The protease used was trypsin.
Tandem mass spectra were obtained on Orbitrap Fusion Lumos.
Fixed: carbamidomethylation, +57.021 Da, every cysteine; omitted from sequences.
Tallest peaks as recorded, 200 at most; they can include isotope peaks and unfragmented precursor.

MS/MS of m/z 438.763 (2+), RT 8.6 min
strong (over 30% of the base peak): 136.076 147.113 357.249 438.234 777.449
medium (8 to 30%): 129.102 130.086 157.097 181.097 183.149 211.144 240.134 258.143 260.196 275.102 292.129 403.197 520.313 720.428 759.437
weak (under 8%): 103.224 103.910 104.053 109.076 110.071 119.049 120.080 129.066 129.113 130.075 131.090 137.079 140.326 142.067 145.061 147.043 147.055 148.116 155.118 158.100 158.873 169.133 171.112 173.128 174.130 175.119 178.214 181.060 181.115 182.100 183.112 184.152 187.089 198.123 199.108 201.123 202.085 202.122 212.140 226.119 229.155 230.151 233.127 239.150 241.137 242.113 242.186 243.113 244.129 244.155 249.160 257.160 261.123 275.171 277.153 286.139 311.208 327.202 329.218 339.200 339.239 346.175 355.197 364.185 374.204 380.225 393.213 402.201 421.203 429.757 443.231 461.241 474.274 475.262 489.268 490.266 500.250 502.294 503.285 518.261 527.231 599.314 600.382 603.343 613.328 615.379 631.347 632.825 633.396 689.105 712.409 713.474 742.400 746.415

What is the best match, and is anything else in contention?
VGSLYPIK
Confidence: 99%

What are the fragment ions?
147.113 (y1), 260.196 (y2), 357.249 (y3), 520.313 (y4), 633.396 (y5), 720.428 (y6), 777.449 (y7), 157.097 (b2), 244.129 (b3), 130.086 (y1-NH3), 242.186 (y2-H2O), 339.239 (y3-H2O), 503.285 (y4-NH3), 759.437 (y7-H2O), 380.225 (y7-H2O^2), 226.119 (b3-H2O), 339.200 (b4-H2O), 599.314 (b6-H2O), 712.409 (b7-H2O), 129.102 (a2), 429.757 (precursor-H2O^2), 145.061 (int GS), 173.128 (int SL-CO), 183.112 (int SL-H2O), 183.149 (int PI-CO), 201.123 (int SL), 211.144 (int PI), 233.127 (int YP-CO), 240.134 (int GSL-H2O), 249.160 (int LY-CO), 258.143 (int GSL), 261.123 (int YP), 277.153 (int LY), 346.175 (int SLY-H2O), 364.185 (int SLY), 374.204 (int LYP), 461.241 (int SLYP), 136.076 (imm. Y), 131.090 (y1-NH3 M+1), 137.079 (imm. Y M+1), 148.116 (y1 M+1), 158.100 (b2 M+1), 174.130 (int SL-CO M+1), 184.152 (int PI-CO M+1), 241.137 (int GSL-H2O M+1)

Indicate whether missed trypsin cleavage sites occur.
No missed cleavages.